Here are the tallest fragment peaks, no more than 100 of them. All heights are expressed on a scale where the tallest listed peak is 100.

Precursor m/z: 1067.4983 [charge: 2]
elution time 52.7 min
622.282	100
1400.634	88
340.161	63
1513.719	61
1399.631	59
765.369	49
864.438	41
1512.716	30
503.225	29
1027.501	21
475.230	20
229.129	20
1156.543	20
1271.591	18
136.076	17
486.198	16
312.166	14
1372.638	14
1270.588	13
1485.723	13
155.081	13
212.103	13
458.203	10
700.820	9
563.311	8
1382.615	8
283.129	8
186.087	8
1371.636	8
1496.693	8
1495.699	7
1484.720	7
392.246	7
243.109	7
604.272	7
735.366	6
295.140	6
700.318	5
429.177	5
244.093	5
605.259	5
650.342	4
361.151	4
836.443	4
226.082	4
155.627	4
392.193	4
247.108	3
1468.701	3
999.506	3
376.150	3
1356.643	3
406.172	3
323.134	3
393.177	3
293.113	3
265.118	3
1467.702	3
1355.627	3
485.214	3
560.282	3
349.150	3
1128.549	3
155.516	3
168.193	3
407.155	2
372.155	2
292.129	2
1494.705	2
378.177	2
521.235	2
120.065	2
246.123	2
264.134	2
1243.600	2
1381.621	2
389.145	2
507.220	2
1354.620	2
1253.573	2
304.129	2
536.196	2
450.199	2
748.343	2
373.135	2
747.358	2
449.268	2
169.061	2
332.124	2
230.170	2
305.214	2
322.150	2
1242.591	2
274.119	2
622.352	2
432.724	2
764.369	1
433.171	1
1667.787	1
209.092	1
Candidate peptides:
1. [TMTpro]-SGNSDVYENEIPGGQYT, confident
Modifications: a TMTpro tag on the N-terminus
Elemental formula: C85[13C]7H137N21[15N]2O35
Precursor error: -0.1 ppm
Measured neutral mass: 2132.982 Da
Residues whose order the peaks leave open: P12-Q15
Fragment matches: {"120.065": "y1", "283.129": "y2", "622.282": "y6", "735.366": "y7", "392.246": "b1", "449.268": "b2", "563.311": "b3", "650.342": "b4", "765.369": "b5", "864.438": "b6", "1027.501": "b7", "1156.543": "b8", "1270.588": "b9", "1399.631": "b10", "1512.716": "b11", "265.118": "y2-H2O", "393.177": "y3-H2O", "450.199": "y4-H2O", "507.220": "y5-H2O", "604.272": "y6-H2O", "605.259": "y6-NH3", "747.358": "b5-H2O", "748.343": "b5-NH3", "1381.621": "b10-H2O", "1494.705": "b11-H2O", "1495.699": "b11-NH3", "622.352": "a4", "836.443": "a6", "999.506": "a7", "1128.549": "a8", "1242.591": "a9", "1371.636": "a10", "1484.720": "a11", "155.081": "internal PG", "186.087": "internal GQ", "212.103": "internal PGG", "226.082": "internal EN-H2O", "243.109": "internal GGQ", "244.093": "internal EN", "264.134": "internal QY-CO", "292.129": "internal QY", "293.113": "internal YE", "340.161": "internal PGGQ", "349.150": "internal GQY", "373.135": "internal ENE", "389.145": "internal YEN-H2O", "406.172": "internal GGQY", "407.155": "internal YEN", "503.225": "internal PGGQY", "536.196": "internal YENE", "136.076": "Imm-Y", "305.214": "intact tag", "1243.600": "a9 13C", "1271.591": "b9 13C", "1400.634": "b10 13C", "1496.693": "b11-NH3 13C"}

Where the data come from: The sample was taken from Mus musculus. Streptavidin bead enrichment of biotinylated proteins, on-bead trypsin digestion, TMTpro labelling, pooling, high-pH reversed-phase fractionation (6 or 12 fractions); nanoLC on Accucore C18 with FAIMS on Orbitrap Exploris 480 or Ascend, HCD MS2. Proteolysis: trypsin. Fragmentation by HCD.